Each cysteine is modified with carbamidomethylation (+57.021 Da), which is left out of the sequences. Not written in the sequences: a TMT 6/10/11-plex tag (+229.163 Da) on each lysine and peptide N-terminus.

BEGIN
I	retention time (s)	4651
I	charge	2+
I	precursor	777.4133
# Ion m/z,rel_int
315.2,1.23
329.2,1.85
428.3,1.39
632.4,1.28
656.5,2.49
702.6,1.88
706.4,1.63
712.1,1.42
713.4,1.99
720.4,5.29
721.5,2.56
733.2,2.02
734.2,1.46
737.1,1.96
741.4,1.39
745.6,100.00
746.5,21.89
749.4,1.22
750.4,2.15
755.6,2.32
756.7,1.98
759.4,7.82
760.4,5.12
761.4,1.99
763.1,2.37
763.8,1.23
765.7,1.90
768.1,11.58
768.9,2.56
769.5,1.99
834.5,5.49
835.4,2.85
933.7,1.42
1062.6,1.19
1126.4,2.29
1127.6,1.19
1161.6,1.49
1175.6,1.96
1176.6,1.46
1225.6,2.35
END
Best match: VVGFSDVLEM[+15.9949]GR [very likely, 90%]
Modifications: oxidation on M10
Calculated monoisotopic mass: 1552.8122 Da
Intensity explained: 16%
Observed mass: 1552.812 Da
Stretches of unproven order: G3-D6, V7-E9, M10-R12
Assignments: 720.4 y6 | 1126.4 y10 | 1225.6 y11 | 834.5 b6 | 1175.6 b9 | 768.1 prec-H2O++ | 721.5 y6 iso1 | 1127.6 y10 iso1 | 1176.6 b9 iso1

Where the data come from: Organism: Synechococcus elongatus PCC 7942 = FACHB-805. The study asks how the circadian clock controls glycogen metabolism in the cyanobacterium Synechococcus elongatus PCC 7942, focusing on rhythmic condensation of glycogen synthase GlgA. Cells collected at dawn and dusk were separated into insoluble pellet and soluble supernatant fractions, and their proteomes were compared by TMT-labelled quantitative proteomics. Conditions of this sample: strain: PCC 7942; time: dawn; extract: soluble supernatant fraction. The proteins had been digested by trypsin. Acquisition details: instrument Orbitrap Fusion Lumos, fragmentation CID. Expect fragment mass errors of up to 0.5 m/z.